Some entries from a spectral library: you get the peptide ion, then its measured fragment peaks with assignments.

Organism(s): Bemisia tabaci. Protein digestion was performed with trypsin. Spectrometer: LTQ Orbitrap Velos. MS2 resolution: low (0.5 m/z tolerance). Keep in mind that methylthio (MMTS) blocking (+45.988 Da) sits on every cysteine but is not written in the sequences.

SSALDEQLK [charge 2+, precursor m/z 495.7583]
    <147.06, 37>
    <157.00, 41> b2-H2O
    <169.19, 66>
    <175.05, 86> b2
    <183.05, 27>
    <185.15, 15>
    <228.13, 154> b3-H2O
    <246.16, 125> b3
    <252.25, 17>
    <260.36, 24>
    <269.23, 104>
    <314.69, 18>
    <331.48, 88>
    <339.40, 18>
    <340.48, 45>
    <341.60, 28>
    <359.44, 148>
    <365.53, 17>
    <370.35, 14>
    <387.56, 17>
    <388.66, 44>
    <409.03, 184> y7²⁺
    <416.54, 16>
    <430.11, 54>
    <432.33, 15>
    <438.57, 15>
    <452.45, 73> y8²⁺
    <456.46, 29>
    <457.46, 17>
    <464.11, 14>
    <468.36, 67>
    <472.10, 25>
    <474.27, 102> b5
    <475.38, 35> b5+i
    <476.41, 17>
    <477.96, 225>
    <478.89, 35>
    <485.00, 18>
    <486.87, 999> parent-H2O²⁺
    <487.78, 160>
    <517.25, 152> y4
    <518.27, 35> y4+i
    <576.14, 16>
    <603.26, 17> b6
    <619.16, 16>
    <620.03, 18>
    <632.27, 755> y5
    <633.27, 134> y5+i
    <650.39, 57>
    <721.35, 155>
    <722.39, 55>
    <731.27, 29> b7
    <745.35, 397> y6
    <746.33, 109> y6+i
    <802.30, 16>
    <816.40, 547> y7
    <817.40, 178> y7+i
    <823.33, 253>
    <826.33, 31> b8-H2O
    <827.30, 17>
    <834.34, 39>
    <835.41, 17>
    <844.32, 99> b8
    <845.28, 27> b8+i
Conf.: almost certain

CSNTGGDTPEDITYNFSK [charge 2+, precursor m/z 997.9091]
    <452.23, 46> b4
    <495.27, 141> y4
    <658.29, 148> y5
    <659.34, 44> y5+i
    <663.24, 69> b7-H2O
    <664.19, 65>
    <681.17, 58> b7
    <746.11, 48>
    <747.18, 90>
    <759.33, 519> y6
    <760.32, 100> y6+i
    <764.20, 185> b8-H2O
    <765.16, 198> b8-NH3
    <766.24, 55> b8-NH3+i
    <782.17, 175> b8
    <813.94, 35>
    <822.89, 47> y15²⁺
    <870.69, 35>
    <871.38, 61>
    <872.39, 99> y7
    <879.93, 57> y16²⁺
    <951.36, 101>
    <962.50, 38>
    <966.51, 35>
    <967.16, 36>
    <970.45, 45> y8-NH3
    <971.34, 94>
    <976.18, 35>
    <979.66, 155>
    <980.38, 330>
    <983.50, 36>
    <987.39, 100> y8
    <988.62, 102> parent-H2O²⁺
    <1046.21, 36>
    <1123.22, 41> b11
    <1129.18, 152>
    <1195.35, 52> y10-H2O
    <1196.26, 47> y10-H2O+i
    <1201.27, 37>
    <1213.43, 999> y10
    <1214.42, 423> y10+i
    <1218.27, 114> b12-H2O
    <1219.26, 131> b12-NH3
    <1220.21, 55> b12-NH3+i
    <1236.30, 151> b12
    <1237.25, 67> b12+i
    <1314.39, 261> y11
    <1315.47, 150> y11+i
    <1320.26, 41> b13-NH3
    <1337.31, 45> b13
    <1338.24, 40> b13+i
    <1429.44, 71> y12
    <1430.77, 40>
    <1482.36, 79> b14-H2O
    <1483.37, 59>
    <1486.47, 86> y13
    <1487.38, 50> y13+i
    <1500.48, 58> b14
    <1501.29, 34> b14+i
    <1543.48, 151> y14
    <1544.47, 102> y14+i
    <1761.57, 48> b16
    <1762.41, 48> b16+i
    <1848.56, 37> b17
Conf.: almost certain